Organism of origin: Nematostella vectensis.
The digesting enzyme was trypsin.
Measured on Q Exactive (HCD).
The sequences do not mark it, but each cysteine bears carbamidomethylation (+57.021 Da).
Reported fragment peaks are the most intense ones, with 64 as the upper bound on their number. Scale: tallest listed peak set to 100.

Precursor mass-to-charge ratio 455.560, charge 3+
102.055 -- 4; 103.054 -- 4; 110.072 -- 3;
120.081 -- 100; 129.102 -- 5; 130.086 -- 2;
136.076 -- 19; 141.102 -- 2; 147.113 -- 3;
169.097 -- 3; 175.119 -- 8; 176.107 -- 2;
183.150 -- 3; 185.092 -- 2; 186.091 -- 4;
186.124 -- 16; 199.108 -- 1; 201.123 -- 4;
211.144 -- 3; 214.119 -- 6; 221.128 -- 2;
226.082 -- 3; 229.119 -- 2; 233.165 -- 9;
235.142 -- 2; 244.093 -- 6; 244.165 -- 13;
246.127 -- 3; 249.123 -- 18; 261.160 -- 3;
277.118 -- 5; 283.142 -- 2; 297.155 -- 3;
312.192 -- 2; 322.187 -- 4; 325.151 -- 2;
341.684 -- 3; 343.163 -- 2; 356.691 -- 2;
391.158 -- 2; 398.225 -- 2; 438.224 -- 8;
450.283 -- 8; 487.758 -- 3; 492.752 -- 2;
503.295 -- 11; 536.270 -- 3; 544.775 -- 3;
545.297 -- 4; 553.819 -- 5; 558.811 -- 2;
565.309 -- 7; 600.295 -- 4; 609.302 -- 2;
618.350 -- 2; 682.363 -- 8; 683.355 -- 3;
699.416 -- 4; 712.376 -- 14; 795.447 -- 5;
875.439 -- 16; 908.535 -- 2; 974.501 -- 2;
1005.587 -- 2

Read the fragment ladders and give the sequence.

Precursor: m/z 455.560; charge: 3+; neutral mass: 1363.658 Da.

We read the y series from the C-terminus, starting from water plus a proton (19.018):
y1 175.119: +156.101 = R
y2 322.187: +147.068 = F
y3 450.283: +128.096 = K
y4 565.309: +115.026 = D
y5 712.376: +147.067 = F
y6 875.439: +163.063 = Y
y7 974.501: +99.062 = V
From the last y ion to the whole peptide (MH+): 390.16 = a gap of unknown composition

b ladder as read from the N-terminus, with a proton (1.007) as the base:
b2 277.118: +276.111 = maybe E + F; order not shown
b3 391.158: +114.040 = N

These singly charged ions give only part of the sequence: [276.111]NVYFDKFR.

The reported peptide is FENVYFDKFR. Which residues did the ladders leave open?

- FE: calculated 276.111, observed 276.111
Peptide mass: 1363.656 Da (calculated).

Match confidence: 0.99
Assigned peaks: y1+ 175.119; y2+ 322.187; y3+ 450.283; y4+ 565.309; y5+ 712.376; y5++ 356.691; y6+ 875.439; y6++ 438.224; y7+ 974.501; y7++ 487.758; y8++ 544.775; y9++ 609.302; b2+ 277.118; b3+ 391.158; y8-NH3++ 536.270; y9-H2O++ 600.295; a2+ 249.123; NV-CO internal 186.124; NV internal 214.119; EN-H2O internal 226.082; EN internal 244.093; ENV-H2O internal 325.151; ENV internal 343.163; imm. E 102.055; imm. F 120.081; imm. Y 136.076